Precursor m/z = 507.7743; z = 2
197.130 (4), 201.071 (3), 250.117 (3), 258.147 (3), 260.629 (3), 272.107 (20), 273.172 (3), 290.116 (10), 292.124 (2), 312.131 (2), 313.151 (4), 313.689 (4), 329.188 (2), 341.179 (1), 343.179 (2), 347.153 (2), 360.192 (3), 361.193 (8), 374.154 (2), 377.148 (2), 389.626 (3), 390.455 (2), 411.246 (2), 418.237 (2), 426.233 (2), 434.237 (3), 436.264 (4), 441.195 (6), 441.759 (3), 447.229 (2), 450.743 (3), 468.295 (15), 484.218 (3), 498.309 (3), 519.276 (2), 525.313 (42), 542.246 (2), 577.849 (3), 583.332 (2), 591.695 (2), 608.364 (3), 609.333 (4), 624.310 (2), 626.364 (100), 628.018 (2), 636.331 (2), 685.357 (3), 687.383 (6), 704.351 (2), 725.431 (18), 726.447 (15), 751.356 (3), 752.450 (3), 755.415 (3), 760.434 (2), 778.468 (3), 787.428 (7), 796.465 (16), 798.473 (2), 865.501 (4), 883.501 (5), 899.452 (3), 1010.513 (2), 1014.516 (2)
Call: MSAVTGPVPR
Confidence: 99%
PTMs: none; Calculated monoisotopic mass: 1013.5328 Da; Precursor error: +1.2 ppm; Matched intensity: 63%; Bonds covered: 6 of 9; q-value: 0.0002
Annotated peaks:
- 626.364: y6
- 525.313: y5
- 272.107: b3-H2O
- 725.431: y7
- 796.465: y8
- 468.295: y4
- 290.116: b3
- 883.501: y9
- 609.333: y6-NH3
- 313.689: y6++
- 197.130: internal-PV
- 865.501: y9-H2O
- 201.071: b2-H2O
- 778.468: y8-H2O
- 258.147: internal-SAV

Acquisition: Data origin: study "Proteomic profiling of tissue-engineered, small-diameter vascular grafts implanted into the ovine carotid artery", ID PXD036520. organism=Ovis aries. Digestion protease: trypsin. Source instrument: timsTOF Pro.